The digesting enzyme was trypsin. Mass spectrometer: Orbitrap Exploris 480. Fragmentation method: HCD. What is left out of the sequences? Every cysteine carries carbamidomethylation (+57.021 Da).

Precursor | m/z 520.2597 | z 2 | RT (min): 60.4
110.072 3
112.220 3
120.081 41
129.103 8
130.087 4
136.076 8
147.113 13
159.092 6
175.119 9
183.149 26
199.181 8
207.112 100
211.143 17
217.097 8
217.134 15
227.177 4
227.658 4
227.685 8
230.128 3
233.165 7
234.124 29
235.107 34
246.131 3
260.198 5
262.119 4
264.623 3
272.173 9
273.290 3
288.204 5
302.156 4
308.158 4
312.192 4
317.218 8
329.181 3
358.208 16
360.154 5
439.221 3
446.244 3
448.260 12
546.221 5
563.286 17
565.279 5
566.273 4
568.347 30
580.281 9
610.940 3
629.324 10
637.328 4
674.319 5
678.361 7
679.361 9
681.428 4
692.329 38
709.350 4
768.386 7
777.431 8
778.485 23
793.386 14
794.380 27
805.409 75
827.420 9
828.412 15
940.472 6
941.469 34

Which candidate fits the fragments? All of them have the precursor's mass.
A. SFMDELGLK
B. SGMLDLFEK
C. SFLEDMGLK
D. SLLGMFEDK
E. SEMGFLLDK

Best fit: C
In terms of matched b and y ions, the counts are 5 for A, 1 for B, 8 for C, 1 for D and 1 for E.

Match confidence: very strong
What each peak is:
* 120.081 = F immonium
* 129.103 = y(1)-H2O
* 130.087 = y(1)-NH3
* 147.113 = y(1)
* 207.112 = a(2)
* 217.097 = b(2)-H2O
* 235.107 = b(2)
* 260.198 = y(2)
* 317.218 = y(3)
* 448.260 = y(4)
* 563.286 = y(5)
* 674.319 = y(6)-H2O
* 692.329 = y(6)
* 805.409 = y(7)